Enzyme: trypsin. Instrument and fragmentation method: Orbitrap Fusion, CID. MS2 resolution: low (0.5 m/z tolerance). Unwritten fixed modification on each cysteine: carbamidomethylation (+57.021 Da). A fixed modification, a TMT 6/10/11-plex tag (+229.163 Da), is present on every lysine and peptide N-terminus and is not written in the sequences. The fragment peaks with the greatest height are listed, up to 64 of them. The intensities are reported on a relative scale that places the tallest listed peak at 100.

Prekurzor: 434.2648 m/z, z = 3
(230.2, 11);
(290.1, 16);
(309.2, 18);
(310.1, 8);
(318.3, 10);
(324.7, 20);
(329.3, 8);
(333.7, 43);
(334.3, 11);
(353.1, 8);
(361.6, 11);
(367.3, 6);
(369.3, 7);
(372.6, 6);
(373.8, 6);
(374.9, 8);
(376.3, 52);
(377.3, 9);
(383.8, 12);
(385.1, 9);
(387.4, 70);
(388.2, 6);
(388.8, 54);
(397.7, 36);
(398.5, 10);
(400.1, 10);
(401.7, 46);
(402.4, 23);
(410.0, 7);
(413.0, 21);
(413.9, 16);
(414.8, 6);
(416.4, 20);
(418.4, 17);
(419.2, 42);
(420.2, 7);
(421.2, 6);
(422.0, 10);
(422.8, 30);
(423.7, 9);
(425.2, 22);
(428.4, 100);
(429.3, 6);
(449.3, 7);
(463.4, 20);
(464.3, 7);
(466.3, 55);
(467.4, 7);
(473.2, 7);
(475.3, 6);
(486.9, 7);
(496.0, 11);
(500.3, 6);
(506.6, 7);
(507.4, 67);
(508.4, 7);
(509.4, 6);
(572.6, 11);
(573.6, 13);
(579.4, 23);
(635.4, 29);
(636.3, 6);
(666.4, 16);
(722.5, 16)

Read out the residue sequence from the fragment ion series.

A precursor at m/z 434.2648 with charge 3+ means a neutral mass of 1299.773 Da.

Start at 19.018 (water plus a proton) and follow the y series from the C-terminus:
y1 376.3: +357.3 = K(+229.16)
y2 507.4: +131.1 = M
y3 635.4: +128.0 = Q
y4 722.5: +87.1 = S
Gap from the last y ion to MH+: 578.3 = a gap that may be W + Y, after taking off the terminal +229.16 (this step gives no order)

Take a proton (1.007) as the start and read the b series from the N-terminus:
b1 329.3: +328.3 = V with the terminal +229.16
b2 466.3: +137.0 = H
b3 579.4: +113.1 = L/I
b4 666.4: +87.0 = S
Subtracting water and the last b ion from MH+: 616.4 = a gap, not read here

This spectrum was matched to VHLSQMK, which has a computed mass of 1299.774 Da. Caveat: nothing in these steps tells L from I.

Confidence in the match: 99%
What each peak is: 329.3 is b1, 333.7 is b4 2+, 376.3 is y1, 377.3 is y1 isotope, 388.8 is b5-H2O 2+, 397.7 is b5 2+, 418.4 is y5 2+, 428.4 is parent-H2O 3+, 463.4 is b6 2+, 466.3 is b2, 467.4 is b2 isotope, 486.9 is y6 2+, 507.4 is y2, 508.4 is y2 isotope, 579.4 is b3, 635.4 is y3, 636.3 is y3 isotope, 666.4 is b4, 722.5 is y4